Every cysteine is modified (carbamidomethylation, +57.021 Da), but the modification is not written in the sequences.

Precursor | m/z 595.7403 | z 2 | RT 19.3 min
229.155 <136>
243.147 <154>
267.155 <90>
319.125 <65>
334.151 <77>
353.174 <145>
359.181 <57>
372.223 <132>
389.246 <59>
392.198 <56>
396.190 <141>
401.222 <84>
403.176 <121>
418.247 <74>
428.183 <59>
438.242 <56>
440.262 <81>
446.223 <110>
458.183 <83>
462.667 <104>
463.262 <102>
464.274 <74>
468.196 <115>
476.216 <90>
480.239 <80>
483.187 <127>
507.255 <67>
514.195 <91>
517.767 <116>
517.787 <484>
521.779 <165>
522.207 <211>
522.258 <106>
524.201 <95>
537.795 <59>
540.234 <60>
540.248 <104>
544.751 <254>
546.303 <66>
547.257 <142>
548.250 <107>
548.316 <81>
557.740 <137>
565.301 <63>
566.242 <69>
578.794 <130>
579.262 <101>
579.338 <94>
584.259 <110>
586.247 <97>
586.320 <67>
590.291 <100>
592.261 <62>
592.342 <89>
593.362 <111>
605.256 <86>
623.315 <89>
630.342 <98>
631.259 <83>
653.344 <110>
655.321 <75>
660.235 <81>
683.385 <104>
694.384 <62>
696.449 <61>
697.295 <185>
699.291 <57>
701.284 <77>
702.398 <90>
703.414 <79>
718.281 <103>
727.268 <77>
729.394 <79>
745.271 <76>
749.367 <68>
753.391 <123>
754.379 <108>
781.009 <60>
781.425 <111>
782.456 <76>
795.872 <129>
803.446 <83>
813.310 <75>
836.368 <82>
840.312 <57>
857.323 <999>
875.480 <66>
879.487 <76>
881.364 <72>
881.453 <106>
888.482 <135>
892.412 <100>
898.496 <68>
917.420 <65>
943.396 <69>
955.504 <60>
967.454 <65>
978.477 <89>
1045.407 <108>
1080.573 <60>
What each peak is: 697.295 is y5 | 857.323 is y6 | 522.207 is y7++ | 334.151 is b2 | 840.312 is y6-NH3
Match: FWCDFEMR [0.90]
Mods: only the fixed ones | Elemental formula: C54H71N13O14S2 | Calculated mass: 1189.4685 Da | Precursor mass error: -2.0 ppm | Matched intensity: 14% | Backbone bonds with an ion: 3 of 7 | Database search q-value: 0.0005 | Organism: Akkermansia muciniphila | Measured neutral mass: 1189.466 Da

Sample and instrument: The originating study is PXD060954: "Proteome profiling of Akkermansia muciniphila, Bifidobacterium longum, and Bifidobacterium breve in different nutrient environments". Sample source (organism): Akkermansia muciniphila ATCC BAA-835. Sample details: strain: ATCC BAA-835; treatment: monoculture; medium: BHI base medium; material: cell pellet; time: 24 h. Protein digestion was performed with trypsin. Instrument used: timsTOF Pro.